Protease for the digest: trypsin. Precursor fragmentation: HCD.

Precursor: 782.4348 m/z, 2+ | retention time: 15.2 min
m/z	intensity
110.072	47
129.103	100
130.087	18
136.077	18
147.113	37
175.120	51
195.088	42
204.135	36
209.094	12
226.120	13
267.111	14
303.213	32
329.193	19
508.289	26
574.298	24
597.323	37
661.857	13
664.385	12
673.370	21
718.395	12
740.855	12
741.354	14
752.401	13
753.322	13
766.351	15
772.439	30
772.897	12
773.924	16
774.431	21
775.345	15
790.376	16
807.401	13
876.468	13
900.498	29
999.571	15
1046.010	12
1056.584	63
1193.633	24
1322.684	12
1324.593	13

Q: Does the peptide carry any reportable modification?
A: No modifications to list.

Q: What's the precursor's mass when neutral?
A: That works out to 1562.855 Da: (m/z − 1.00728) × 2.

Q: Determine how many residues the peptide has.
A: 15 residues in total.

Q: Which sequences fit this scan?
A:
- KLEHGVQVVSGTPGR (0.99)

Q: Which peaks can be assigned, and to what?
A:
Imm-H 110.07
y1 175.12
internal HG 195.09
internal EH 267.11
y3 329.19
b4 508.29
y6 574.30
y12++ 597.32
y13++ 661.86
b6 664.39
y7 673.37
y14++ 718.40
y8 772.44
precursor-NH3++ 773.92
b7-H2O 774.43
y9 900.50
y10 999.57
y11 1056.58
y12 1193.63
y13 1322.68

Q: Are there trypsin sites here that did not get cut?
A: Yes: after K1 (1 in all).

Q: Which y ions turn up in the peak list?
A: y1, y3, y6, y7, y8, y9, y10, y11, y12, y13 and y14.

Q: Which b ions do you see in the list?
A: b4 and b6.

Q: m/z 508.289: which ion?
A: m/z 508.289 is identified as b4, representing the first 4 residues (KLEH), charge 1+.